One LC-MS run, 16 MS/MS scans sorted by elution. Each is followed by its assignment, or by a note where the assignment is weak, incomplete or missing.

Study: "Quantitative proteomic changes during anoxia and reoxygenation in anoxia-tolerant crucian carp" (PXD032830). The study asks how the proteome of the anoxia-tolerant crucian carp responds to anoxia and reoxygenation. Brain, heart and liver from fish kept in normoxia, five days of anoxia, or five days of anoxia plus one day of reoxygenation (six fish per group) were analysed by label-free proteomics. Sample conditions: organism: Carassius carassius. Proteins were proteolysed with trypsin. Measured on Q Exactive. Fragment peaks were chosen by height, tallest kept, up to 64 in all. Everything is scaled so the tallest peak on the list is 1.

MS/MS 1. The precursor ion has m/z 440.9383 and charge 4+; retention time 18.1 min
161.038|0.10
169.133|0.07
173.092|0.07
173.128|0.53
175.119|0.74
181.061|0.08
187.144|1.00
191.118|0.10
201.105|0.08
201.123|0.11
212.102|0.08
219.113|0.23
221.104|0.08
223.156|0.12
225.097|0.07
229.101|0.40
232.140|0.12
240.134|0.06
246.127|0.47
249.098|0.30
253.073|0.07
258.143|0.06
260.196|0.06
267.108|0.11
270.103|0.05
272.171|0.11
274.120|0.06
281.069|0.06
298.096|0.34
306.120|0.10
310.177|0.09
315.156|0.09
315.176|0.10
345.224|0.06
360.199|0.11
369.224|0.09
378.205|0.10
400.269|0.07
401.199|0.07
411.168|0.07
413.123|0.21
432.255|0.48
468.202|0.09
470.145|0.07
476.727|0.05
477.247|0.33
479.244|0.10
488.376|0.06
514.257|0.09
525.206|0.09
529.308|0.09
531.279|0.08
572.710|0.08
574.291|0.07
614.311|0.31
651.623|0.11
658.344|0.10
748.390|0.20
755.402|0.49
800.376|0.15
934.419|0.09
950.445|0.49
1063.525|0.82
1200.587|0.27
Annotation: y2 = 260.196; y4 = 477.247; y5 = 614.311; y7 = 800.376; b2 = 274.120; a2 = 246.127
Candidates: {"C(cam)IC(cam)HDGFAGEHC(cam)GIK": 0.70}
Probable co-eluting peptide: TIFAEHISDEC(cam)KRR/4 at m/z 441.22, with y1 = 175.119; y5 = 748.390; y7 = 950.445; y8 = 1063.525; y9 = 1200.587

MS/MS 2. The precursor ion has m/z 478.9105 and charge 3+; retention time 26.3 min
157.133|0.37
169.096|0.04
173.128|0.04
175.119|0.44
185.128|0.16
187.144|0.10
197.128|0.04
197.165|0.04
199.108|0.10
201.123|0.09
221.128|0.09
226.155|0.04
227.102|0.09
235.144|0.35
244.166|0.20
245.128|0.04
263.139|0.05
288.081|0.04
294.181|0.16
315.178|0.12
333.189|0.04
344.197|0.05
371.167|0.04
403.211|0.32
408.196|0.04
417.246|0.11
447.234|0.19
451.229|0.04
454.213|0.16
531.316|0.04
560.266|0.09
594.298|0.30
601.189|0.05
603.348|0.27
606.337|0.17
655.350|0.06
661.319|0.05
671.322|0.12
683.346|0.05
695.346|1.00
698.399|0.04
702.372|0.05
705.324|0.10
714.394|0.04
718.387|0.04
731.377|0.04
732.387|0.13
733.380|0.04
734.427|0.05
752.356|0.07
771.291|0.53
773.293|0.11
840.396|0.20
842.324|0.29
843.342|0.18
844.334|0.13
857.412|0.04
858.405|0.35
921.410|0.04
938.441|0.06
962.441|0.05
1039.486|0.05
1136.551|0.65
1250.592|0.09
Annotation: y2 = 294.181; y3 = 454.213; y9 = 1136.551; y10 = 1250.592; y11²⁺ = 661.319; b2 = 185.128; y9-NH3²⁺ = 560.266; a2 = 157.133; int. PTDRNV = 683.346
Candidates: {"LANPTDRNVC(cam)FK": 0.95}
Calculated mass: 1433.7085 Da | Precursor error: +0.8 ppm | Share of listed intensity explained: 19% | Stretches of unproven order: P4-V9, F11-K12

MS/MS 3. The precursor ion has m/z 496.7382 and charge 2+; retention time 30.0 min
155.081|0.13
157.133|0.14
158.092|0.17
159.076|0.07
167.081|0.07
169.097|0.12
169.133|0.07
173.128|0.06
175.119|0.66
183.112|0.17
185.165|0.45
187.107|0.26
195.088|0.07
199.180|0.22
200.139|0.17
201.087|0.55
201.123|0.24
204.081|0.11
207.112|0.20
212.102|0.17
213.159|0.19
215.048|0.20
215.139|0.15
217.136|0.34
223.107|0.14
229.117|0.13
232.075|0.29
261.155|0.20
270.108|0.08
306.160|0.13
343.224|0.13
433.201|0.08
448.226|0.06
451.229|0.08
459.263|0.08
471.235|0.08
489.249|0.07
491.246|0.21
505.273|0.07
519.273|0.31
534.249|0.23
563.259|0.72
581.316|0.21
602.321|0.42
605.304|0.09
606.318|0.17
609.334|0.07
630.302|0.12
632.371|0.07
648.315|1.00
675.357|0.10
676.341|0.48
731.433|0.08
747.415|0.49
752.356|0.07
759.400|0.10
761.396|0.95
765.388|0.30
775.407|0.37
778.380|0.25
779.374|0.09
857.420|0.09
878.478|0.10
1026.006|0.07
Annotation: y1 = 175.119; y2 = 306.160; y4 = 519.273; y5 = 648.315; y6 = 761.396; b2 = 232.075; y1-NH3 = 158.092; y5-H2O = 630.302; a2 = 204.081
Candidates: {"AC(cam)IENVMR": 0.80}

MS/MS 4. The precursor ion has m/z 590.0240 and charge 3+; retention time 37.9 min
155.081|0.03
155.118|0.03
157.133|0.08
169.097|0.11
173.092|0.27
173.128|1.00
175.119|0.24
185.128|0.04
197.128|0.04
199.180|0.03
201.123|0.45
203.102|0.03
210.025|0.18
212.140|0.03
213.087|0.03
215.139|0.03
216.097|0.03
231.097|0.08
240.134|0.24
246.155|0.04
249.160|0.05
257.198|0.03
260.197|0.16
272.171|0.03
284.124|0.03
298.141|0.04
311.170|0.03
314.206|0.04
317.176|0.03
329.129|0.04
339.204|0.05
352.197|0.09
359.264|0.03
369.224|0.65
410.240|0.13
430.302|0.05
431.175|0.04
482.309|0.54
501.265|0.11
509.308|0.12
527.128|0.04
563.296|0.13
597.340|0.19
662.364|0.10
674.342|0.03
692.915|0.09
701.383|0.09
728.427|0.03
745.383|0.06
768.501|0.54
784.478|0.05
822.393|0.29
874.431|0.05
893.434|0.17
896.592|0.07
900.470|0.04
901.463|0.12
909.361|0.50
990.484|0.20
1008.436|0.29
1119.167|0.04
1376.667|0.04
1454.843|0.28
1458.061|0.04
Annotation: no assignments
Candidates: unassigned

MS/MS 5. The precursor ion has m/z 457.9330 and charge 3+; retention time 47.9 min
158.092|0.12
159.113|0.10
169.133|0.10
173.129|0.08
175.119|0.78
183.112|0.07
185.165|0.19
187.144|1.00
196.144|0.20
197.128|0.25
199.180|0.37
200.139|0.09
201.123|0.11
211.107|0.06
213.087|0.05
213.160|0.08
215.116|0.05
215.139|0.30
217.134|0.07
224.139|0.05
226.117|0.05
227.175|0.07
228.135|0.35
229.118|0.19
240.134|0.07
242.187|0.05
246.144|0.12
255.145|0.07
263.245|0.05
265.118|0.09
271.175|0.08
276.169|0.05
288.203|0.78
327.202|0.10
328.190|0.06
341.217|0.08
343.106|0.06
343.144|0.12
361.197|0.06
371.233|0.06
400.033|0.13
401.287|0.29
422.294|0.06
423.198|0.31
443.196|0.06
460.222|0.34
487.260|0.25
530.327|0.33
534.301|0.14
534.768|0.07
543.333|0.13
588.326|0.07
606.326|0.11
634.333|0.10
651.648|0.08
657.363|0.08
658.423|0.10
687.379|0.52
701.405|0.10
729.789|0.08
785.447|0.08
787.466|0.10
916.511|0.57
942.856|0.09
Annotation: y1 = 175.119; y2 = 288.203; y3 = 401.287; y4 = 530.327; y5 = 658.423; y6 = 787.466; y7 = 916.511; y1-NH3 = 158.092; y2-NH3 = 271.175; b2-H2O = 224.139
Candidates: {"QITIEEKEILR": 0.99}
Calculated mass: 1370.7769 Da | Precursor error: +0.2 ppm | Share of listed intensity explained: 29% | Stretches of unproven order: Q1-I4

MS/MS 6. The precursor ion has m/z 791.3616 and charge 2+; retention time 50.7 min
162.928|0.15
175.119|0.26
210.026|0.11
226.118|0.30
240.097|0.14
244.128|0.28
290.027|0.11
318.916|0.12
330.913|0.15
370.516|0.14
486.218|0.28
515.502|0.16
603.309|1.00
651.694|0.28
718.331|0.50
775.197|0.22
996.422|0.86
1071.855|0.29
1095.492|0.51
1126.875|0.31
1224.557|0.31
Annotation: no assignments
Candidates: not identified

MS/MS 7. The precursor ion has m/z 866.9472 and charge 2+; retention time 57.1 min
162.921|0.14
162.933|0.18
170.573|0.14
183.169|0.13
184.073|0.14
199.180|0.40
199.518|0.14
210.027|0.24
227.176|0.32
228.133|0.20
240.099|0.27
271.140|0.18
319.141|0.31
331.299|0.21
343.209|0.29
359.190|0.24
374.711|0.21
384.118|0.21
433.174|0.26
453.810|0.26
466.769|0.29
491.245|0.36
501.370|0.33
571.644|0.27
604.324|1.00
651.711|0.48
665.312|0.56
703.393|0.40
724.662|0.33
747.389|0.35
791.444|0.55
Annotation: y4 = 491.245; y5 = 604.324; y6 = 703.393; b2 = 227.176; y3-NH3 = 359.190; a2 = 199.180
Candidates: {"ILNSQQQMSVLDQTK": 0.70}

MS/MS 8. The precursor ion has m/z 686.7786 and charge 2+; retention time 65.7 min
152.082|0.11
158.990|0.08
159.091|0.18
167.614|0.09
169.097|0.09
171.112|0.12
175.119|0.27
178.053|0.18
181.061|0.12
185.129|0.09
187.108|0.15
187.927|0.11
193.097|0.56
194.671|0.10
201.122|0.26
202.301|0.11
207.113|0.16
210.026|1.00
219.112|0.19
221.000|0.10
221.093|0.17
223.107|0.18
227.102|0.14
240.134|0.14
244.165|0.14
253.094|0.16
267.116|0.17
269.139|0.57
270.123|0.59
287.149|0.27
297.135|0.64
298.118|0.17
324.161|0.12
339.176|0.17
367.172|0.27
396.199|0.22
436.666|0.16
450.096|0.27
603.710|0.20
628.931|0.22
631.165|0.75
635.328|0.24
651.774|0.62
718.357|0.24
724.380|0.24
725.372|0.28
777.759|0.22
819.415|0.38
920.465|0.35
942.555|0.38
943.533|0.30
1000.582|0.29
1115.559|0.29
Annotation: no assignments
Candidates: no confident match

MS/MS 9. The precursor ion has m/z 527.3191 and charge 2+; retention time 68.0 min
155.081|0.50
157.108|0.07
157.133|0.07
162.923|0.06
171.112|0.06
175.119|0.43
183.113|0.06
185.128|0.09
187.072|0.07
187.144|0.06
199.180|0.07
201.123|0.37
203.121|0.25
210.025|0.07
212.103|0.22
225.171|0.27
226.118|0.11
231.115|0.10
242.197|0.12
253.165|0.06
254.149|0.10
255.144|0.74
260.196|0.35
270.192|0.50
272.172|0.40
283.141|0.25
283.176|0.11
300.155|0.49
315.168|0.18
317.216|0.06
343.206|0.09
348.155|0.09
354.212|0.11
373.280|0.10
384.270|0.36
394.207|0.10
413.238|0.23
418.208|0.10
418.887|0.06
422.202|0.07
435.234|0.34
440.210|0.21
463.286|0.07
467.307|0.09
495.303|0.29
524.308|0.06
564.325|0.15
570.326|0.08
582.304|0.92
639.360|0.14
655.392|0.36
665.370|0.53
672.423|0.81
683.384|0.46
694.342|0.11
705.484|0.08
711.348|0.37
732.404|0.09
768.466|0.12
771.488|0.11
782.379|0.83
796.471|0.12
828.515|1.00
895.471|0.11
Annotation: y2 = 260.196; y3 = 373.280; y6 = 672.423; y7 = 771.488; y8 = 828.515; y9²⁺ = 463.286; b3 = 226.118; b4 = 283.141; y6-NH3 = 655.392; a4 = 255.144; int. GPG = 212.103; int. PGV = 254.149; int. GEL = 300.155; int. GELI = 413.238; int. PGVGE = 440.210
Candidates: {"AGPGVGELILK": 0.85}
Calculated mass: 1052.6230 Da | Precursor error: +0.6 ppm | Share of listed intensity explained: 34% | Stretches of unproven order: A1-G2, G6-L8, L10-K11

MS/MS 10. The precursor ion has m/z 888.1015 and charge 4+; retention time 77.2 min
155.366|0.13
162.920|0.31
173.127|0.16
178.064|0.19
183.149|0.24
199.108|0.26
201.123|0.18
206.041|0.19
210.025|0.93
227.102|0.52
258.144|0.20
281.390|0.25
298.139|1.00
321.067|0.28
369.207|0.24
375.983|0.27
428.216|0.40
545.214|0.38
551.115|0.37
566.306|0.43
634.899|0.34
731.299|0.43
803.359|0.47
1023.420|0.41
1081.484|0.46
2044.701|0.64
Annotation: y5 = 566.306; y8 = 1023.420; b5 = 545.214; b6 = 731.299; y2-NH3 = 258.144
Candidates: {"TQEGEWAC(cam)C(cam)PLPEAVC(cam)C(cam)DDFTHC(cam)C(cam)PHGQK": 0.60}

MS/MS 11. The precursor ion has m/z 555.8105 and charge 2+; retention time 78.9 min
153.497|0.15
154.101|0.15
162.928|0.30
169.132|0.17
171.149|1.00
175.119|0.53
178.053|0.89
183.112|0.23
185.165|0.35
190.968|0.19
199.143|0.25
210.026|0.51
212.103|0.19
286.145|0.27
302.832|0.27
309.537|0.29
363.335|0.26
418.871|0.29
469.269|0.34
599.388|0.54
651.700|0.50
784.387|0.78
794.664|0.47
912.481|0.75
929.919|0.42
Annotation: no assignments
Candidates: unassigned

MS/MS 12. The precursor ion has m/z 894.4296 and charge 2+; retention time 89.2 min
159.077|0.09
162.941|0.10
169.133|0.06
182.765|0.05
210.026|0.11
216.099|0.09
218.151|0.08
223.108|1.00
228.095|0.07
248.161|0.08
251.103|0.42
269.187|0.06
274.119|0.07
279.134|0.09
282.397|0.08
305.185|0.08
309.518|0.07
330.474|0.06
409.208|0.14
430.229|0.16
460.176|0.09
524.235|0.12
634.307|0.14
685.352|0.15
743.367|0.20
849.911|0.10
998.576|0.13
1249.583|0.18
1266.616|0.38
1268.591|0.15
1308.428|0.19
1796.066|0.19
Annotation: y2 = 248.161; y3 = 305.185; y6 = 743.367; y11 = 1266.616; b2 = 251.103; y11-NH3 = 1249.583; a2 = 223.108; int. GT = 159.077; int. PPVD = 409.208; int. PPVDD = 524.235
Candidates: {"SYLGTPPVDDFYQGTK": 0.80}

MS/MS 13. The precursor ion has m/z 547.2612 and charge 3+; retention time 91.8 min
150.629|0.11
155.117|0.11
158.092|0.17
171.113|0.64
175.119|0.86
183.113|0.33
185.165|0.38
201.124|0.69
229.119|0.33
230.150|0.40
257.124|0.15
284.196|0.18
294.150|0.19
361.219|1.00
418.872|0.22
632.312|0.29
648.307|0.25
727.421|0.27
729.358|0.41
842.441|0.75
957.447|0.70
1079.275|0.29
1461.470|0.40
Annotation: no assignments
Candidates: unassigned

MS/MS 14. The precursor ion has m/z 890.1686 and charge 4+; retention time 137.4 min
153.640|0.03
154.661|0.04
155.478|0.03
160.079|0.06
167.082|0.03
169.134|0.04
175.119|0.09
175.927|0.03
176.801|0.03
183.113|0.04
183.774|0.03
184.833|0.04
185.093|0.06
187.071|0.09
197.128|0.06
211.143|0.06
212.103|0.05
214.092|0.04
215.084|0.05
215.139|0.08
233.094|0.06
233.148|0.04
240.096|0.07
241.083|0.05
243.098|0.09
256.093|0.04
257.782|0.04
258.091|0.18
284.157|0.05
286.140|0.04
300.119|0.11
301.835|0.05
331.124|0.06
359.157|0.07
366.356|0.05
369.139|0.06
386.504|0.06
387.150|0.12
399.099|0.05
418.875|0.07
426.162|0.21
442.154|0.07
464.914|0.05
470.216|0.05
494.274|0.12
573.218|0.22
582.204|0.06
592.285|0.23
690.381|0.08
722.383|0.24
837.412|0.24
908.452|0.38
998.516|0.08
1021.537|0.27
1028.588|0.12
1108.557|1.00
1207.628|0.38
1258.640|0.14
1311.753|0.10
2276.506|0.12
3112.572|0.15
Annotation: no assignments
Candidates: unassigned

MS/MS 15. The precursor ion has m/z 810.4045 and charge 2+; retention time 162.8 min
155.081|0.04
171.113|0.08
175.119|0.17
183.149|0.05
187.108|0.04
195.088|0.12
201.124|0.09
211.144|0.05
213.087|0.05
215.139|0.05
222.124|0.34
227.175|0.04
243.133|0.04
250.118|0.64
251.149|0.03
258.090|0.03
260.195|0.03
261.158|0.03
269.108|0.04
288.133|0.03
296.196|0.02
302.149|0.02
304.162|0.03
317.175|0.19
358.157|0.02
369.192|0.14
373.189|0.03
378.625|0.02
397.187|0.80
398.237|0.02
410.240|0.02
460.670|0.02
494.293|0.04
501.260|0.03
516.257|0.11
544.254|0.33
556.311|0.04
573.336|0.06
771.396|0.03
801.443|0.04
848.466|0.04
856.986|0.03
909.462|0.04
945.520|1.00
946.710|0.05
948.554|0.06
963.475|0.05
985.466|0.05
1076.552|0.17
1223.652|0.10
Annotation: no assignments
Candidates: no confident match

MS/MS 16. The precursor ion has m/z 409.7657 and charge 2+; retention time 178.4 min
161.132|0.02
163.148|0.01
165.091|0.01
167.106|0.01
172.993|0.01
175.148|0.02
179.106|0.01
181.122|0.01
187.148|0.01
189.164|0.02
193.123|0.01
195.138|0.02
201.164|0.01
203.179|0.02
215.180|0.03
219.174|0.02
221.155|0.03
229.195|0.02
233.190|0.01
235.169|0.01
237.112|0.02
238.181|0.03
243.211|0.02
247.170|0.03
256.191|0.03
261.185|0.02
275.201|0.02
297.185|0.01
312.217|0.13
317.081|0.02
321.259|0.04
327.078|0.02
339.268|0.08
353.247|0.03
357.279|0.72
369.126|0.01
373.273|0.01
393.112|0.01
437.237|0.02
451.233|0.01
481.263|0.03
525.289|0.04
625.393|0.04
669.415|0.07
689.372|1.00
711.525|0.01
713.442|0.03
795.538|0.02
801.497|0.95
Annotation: no assignments
Candidates: {"ALAIRFK": 0.25}